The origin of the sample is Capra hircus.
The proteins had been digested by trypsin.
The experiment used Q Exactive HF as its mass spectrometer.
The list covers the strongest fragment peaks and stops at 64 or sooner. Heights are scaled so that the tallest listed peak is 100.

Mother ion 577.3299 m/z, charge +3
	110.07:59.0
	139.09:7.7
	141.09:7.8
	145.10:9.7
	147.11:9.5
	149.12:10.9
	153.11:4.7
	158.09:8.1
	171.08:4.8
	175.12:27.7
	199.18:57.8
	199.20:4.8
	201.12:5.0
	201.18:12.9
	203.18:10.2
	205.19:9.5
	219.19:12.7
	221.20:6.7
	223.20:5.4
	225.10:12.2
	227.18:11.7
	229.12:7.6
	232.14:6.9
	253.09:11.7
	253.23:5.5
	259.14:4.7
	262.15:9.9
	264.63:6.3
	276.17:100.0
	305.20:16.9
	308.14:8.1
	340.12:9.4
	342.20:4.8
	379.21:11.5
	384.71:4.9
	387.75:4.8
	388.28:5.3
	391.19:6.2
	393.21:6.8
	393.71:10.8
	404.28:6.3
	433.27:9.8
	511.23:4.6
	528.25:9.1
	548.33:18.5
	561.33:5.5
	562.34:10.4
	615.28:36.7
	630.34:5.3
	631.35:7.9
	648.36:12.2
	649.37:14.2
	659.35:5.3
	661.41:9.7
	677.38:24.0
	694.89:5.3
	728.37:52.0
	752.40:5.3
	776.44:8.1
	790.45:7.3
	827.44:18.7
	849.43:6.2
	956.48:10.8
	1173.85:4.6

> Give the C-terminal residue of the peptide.
Arginine, written R.

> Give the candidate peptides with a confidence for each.
1. LIDK[+304.2054]EVISHDTR (0.99)

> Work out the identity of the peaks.
* 110.07 = imm H
* 158.09 = y1-NH3
* 175.12 = y1
* 199.18 = a2
* 201.12 = IS internal
* 225.10 = SH internal
* 227.18 = b2
* 229.12 = ID internal
* 253.09 = HD internal
* 259.14 = y2-NH3
* 264.63 = y4++
* 276.17 = y2
* 308.14 = y5++
* 340.12 = SHD internal
* 342.20 = b3
* 387.75 = b4++
* 391.19 = y3
* 511.23 = y4-NH3
* 528.25 = y4
* 548.33 = DK[+304.2054] internal
* 615.28 = y5
* 677.38 = DK[+304.2054]E internal
* 694.89 = y9++
* 728.37 = y6
* 752.40 = y10++
* 776.44 = DK[+304.2054]EV internal
* 827.44 = y7
* 956.48 = y8